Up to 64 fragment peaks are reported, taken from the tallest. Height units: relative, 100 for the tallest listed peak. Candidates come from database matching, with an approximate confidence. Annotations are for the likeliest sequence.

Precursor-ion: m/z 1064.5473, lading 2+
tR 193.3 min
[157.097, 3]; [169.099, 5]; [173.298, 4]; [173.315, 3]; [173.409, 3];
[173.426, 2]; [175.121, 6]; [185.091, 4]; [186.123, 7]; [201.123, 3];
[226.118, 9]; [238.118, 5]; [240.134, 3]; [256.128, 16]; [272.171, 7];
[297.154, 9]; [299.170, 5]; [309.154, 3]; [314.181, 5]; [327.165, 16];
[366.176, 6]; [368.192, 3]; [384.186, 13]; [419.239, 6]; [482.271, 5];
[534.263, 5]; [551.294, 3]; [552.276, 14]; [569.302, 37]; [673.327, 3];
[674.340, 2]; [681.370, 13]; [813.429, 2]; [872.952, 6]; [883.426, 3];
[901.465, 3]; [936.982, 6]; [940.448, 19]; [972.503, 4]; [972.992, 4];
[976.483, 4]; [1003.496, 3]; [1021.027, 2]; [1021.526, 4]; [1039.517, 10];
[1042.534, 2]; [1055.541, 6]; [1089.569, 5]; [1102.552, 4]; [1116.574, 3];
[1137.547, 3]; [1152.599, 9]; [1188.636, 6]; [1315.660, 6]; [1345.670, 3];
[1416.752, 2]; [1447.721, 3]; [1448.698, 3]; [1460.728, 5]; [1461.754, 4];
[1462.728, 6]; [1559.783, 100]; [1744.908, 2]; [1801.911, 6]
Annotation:
175.121,y1 +R
272.171,y2 +P
419.239,y3 +F
681.370,y5 +YV
883.426,y7 +SD
940.448,y8 +G
1039.517,y9 +V
1152.599,y10 +L
1315.660,y11 +Y
1462.728,y12 +F
1559.783,y13 +P
1744.908,y14 +K(cam)
872.952,y14(2+)
1801.911,y15 +G
901.465,y15(2+)
936.982,y16(2+) +A
972.503,y17(2+) +A
1021.027,y18(2+) +P
185.091,b2 +SP
256.128,b3 +A
327.165,b4 +A
384.186,b5 +G
569.302,b6 +K(cam)
813.429,b8 +PF
976.483,b9 +Y
1089.569,b10 +L
1188.636,b11 +V
1447.721,b14 +GSD
238.118,b3-H2O
309.154,b4-H2O
366.176,b5-H2O
551.294,b6-H2O
552.276,b6-NH3
157.097,a2
299.170,a4
1055.541,precursor-H2O(2+)
240.134,internal PAA
297.154,internal PAAG
314.181,internal AGK(cam)
482.271,internal PAAGK(cam)
1021.526,y18(2+) M+1
Possible peptides: {"SPAAGK(cam)PFYLVGSDYVFPR": "high"}
Modifications: carbamidomethylation on K6
Elemental formula: C101H146N24O27
Calculated mass: 2127.0789 Da
Error: +0.5 ppm
Matched intensity: 82%
Bond coverage: 16 of 18

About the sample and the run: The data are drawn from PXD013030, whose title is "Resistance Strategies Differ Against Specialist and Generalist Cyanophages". Conditions of this sample: organism: Synechococcus; treatment: cyanophage infection. Protein cleavage by trypsin. Acquired on Q Exactive with HCD.